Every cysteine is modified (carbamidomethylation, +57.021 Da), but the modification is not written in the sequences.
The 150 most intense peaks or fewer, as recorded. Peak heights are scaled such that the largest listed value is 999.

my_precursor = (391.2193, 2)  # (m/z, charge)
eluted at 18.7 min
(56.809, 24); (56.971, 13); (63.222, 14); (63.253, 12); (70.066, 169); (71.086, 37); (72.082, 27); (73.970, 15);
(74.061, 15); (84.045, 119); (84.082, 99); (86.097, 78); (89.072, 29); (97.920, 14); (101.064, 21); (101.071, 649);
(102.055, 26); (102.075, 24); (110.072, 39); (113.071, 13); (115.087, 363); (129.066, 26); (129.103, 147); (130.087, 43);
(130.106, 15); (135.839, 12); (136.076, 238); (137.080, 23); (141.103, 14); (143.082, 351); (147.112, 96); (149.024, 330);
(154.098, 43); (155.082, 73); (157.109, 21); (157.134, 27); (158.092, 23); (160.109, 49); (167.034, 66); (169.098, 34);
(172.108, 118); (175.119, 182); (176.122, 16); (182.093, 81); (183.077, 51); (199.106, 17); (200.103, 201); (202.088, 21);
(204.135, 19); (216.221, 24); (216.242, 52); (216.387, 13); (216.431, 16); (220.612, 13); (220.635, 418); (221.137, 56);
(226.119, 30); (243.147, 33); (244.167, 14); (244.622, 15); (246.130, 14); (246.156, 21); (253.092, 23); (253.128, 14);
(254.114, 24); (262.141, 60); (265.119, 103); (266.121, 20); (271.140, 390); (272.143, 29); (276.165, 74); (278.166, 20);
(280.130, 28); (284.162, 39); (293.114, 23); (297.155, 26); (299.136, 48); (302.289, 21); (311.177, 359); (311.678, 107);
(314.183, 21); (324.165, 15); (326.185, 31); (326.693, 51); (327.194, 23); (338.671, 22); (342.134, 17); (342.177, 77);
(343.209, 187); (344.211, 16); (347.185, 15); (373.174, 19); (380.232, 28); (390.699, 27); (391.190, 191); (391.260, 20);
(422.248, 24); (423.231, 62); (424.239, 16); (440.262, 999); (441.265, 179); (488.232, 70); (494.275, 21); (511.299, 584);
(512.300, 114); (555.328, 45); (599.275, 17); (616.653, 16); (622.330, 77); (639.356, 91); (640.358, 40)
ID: AAQAPPAR (99%)
Chemical formula: C33H56N12O10 | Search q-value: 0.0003 | Source protein: Light harvesting complex protein (LHCP5, D8LDI3)
Interpreted peaks: immonium P (70.066) | immonium Q-17 (84.045) | immonium Q (101.071) | immonium Q iso1 (102.075) | a2 (115.087) | int AP-28 (141.103) | b2 (143.082) | y1-18 (157.109) | y1-17 (158.092) | int AP (169.098) | int AQ-28 (172.108) | y1 (175.119) | y1 iso1 (176.122) | int AQ (200.103) | y4^2 (220.635) | y4^2 iso1 (221.137) | a3 (243.147) | y2 (246.156) | b3-18 (253.128) | b3-17 (254.114) | b3 (271.140) | b3 iso1 (272.143) | int QAP (297.155) | a4 (314.183) | b4-18 (324.165) | y3-17 (326.185) | b4 (342.177) | y3 (343.209) | y3 iso1 (344.211) | y7-17^2 (347.185) | y4-18 (422.248) | y4-17 (423.231) | y4 (440.262) | y4 iso1 (441.265) | y5-17 (494.275) | y5 (511.299) | y5 iso1 (512.300) | y6-17 (622.330) | y6 (639.356) | y6 iso1 (640.358)

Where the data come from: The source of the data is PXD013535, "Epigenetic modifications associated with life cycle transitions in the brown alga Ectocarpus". Taxonomy: Ectocarpus siliculosus. Sample conditions: strain: Ec32; material: histones from isolated nuclei; extract: acid-extracted histones, SDS-PAGE gel band, protease digest. Protease: trypsin. The spectra come from Q Exactive HF-X, and fragmentation was by HCD.